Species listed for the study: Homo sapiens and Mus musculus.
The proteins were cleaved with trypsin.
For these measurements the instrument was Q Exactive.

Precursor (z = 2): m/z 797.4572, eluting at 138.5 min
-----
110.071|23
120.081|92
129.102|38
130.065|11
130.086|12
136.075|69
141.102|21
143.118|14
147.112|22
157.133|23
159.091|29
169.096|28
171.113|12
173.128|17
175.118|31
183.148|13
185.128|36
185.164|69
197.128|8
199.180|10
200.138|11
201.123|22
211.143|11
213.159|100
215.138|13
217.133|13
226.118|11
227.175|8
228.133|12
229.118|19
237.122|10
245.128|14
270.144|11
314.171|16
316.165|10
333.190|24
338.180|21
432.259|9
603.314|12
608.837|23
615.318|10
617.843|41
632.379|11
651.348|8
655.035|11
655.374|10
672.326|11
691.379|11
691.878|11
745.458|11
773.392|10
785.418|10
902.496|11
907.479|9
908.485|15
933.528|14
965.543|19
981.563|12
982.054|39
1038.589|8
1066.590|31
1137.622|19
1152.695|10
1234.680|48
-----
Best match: VLFPATGYLSIVWK
Confidence in the match: 0.99
Mods: none
Formula: C80H120N16O18
Mass error: +2.0 ppm
Backbone bonds with an ion: 10 of 13
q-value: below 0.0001
Source protein: Fatty acid synthase (FASN, P49327)
Species: Homo sapiens
Labelled peaks: y_1 = 147.112; y_2 = 333.190; y_3 = 432.259; y_5 = 632.379; y_6 = 745.458; y_8 = 965.543; y_9 = 1066.590; y_10 = 1137.622; y_11 = 1234.680; y_11(2+) = 617.843; y_12(2+) = 691.379; b_2 = 213.159; y_1-H2O = 129.102; y_1-NH3 = 130.086; y_2-NH3 = 316.165; y_11-H2O(2+) = 608.837; a_2 = 185.164; int(PA-CO) = 141.102; int(PA) = 169.096; int(LS-CO) = 173.128; int(LS) = 201.123; int(FP-CO) = 217.133; int(FP) = 245.128; int(PAT) = 270.144; int(PATGYL) = 603.314; immonium F = 120.081; immonium Y = 136.075; immonium W = 159.091; y_12(2+)+i = 691.878